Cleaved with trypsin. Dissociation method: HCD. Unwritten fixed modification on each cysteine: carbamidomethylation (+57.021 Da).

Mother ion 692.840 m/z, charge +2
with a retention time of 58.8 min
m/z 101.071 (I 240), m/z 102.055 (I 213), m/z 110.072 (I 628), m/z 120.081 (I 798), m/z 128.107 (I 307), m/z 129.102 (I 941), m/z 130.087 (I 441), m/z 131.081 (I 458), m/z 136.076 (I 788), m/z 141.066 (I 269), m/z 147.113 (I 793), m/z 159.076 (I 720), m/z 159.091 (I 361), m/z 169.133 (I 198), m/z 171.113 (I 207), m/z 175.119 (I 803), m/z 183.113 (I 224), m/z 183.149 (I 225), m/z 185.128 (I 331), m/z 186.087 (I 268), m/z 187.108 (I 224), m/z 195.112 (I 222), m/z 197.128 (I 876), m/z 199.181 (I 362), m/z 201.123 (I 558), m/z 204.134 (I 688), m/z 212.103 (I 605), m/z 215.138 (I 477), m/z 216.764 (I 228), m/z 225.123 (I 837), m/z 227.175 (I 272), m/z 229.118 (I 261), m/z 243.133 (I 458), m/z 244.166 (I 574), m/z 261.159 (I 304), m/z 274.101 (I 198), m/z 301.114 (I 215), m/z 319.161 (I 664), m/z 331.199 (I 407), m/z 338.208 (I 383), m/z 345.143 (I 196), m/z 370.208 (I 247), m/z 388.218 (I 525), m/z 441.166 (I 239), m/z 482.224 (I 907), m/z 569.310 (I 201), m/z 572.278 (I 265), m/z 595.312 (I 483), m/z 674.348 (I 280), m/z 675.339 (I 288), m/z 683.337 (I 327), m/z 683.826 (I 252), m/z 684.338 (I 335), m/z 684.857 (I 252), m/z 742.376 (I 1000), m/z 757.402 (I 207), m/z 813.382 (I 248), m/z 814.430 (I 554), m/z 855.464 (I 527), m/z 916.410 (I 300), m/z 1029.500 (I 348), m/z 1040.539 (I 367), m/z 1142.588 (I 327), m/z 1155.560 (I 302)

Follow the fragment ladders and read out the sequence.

The precursor is at m/z 692.840, its charge is 2+, and its neutral mass is 1383.665 Da.

y series, read from the C-terminus, starting from water plus a proton (19.018):
y1 147.113: +128.095 = K
y2 204.134: +57.021 = G
y3 319.161: +115.027 = D
y4 482.224: +163.063 = Y
y5 595.312: +113.088 = L/I
y6 742.376: +147.064 = F
y7 855.464: +113.088 = L/I
y9 1040.539: +185.075 = perhaps A + N, or G + Q (order unknown)
y10 1155.560: +115.021 = D
MH+ exceeds the last y ion by 229.11, corresponding to perhaps Q + T (order unknown)

In the b series, reading runs from the N-terminus and begins at a proton (1.007):
b2 159.076: +158.069 = perhaps A + S, or G + T (order unknown)
b 345.143: +186.067 = perhaps W, or A + D, or E + G (order unknown)

b 159.076 plus y 1155.560 differs from the neutral mass plus two protons by 71.04 = A

Partial sequence: {158.069}AD{185.075}LFLYDGK. Each L may be isoleucine.

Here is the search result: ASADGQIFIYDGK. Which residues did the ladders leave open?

158.069 Da is AS, whose residues add up to 158.069.
185.075 Da is GQ, whose residues add up to 185.080.
Its calculated mass is 1383.667 Da, and the precursor gives 1383.665.

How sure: 99%
Explained peaks:
101.071  immonium Q
120.081  immonium F
129.102  y1-H2O
130.087  y1-NH3
131.081  a2
136.076  immonium Y
141.066  b2-H2O
147.113  y1
159.076  b2
186.087  internal GQ
187.108  y2-NH3
204.134  y2
212.103  b3-H2O
261.159  internal IF
274.101  internal SAD
301.114  internal DGQ
319.161  y3
345.143  b4
482.224  y4
595.312  y5
742.376  y6
855.464  y7
1040.539  y9
1155.560  y10